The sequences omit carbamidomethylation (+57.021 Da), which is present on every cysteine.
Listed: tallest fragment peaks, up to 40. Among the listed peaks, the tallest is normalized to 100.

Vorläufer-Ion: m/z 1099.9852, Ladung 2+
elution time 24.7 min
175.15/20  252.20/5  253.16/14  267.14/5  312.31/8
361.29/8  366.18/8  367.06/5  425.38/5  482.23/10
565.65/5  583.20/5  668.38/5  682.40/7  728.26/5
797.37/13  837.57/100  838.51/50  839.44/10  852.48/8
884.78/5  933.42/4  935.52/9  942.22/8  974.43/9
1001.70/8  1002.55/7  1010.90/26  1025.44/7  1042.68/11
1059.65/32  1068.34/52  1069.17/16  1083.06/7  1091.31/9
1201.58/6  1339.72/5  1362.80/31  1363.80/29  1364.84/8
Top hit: DHNDTVDHEHM[+15.9949]ALNEIHR
Est. probability: 0.99
Molecular formula: C89H135N31O33S | Bond coverage: 11 of 17 | Measured neutral mass: 2197.956 Da
Assignments: 175.15 y1, 253.16 b2, 312.31 y2, 425.38 y3, 482.23 b4, 583.20 b5, 668.38 y5, 682.40 b6, 797.37 b7, 852.48 y7, 935.52 b16-H2O(2+), 974.43 y16(2+), 1042.68 y17(2+), 1091.31 p-H2O(2+)

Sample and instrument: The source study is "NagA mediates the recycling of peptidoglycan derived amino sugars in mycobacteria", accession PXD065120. The sample was taken from Mycolicibacterium smegmatis. Experimental condition: material: whole cells; medium: Middlebrook 7H9; time: mid-exponential phase (OD600 0.8); genotype: wild type. Protease: trypsin. The peptides were measured on Orbitrap Fusion. Fragment masses are of low resolution, good to about 0.5 m/z.